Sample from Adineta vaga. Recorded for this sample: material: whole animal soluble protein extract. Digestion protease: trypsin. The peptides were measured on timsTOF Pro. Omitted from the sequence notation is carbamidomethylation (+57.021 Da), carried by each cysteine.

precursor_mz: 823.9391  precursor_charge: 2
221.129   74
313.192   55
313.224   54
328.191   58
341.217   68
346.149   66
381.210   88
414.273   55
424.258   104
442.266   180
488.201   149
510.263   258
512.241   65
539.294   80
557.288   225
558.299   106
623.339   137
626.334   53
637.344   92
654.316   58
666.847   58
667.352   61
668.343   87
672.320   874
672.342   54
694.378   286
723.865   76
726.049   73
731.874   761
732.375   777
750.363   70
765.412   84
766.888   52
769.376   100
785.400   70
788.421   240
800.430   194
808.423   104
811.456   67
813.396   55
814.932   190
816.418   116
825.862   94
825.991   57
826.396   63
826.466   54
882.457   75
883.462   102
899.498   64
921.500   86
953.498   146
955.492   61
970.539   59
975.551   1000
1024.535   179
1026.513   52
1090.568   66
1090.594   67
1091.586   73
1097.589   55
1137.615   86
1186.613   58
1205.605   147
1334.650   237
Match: ALKEDDPLAAIESFK
ID confidence: 99%
Other contenders: none close
Mods: none
Molecular formula: C74H119N17O25
Theoretical neutral mass: 1645.8563 Da
Mass error: +4.5 ppm
Share of listed intensity explained: 71%
Backbone bonds with an ion: 12 of 14
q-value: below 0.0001
Measured neutral mass: 1645.864 Da
Order taken from the database: S13-K15
What each peak is: 313.224 b3, 381.210 y3, 414.273 a4, 424.258 b4-H2O, 442.266 b4, 488.201 internal-KEDD, 510.263 y4, 557.288 b5, 623.339 y5, 654.316 b6-H2O, 668.343 b13-H2O^2, 672.320 b6, 694.378 y6, 731.874 y13^2, 732.375 y13^2 iso1, 765.412 y7, 769.376 b7, 788.421 y14^2, 814.932 precursor-H2O^2, 882.457 b8, 953.498 b9, 975.551 y9, 1024.535 b10, 1090.568 y10, 1137.615 b11, 1205.605 y11, 1334.650 y12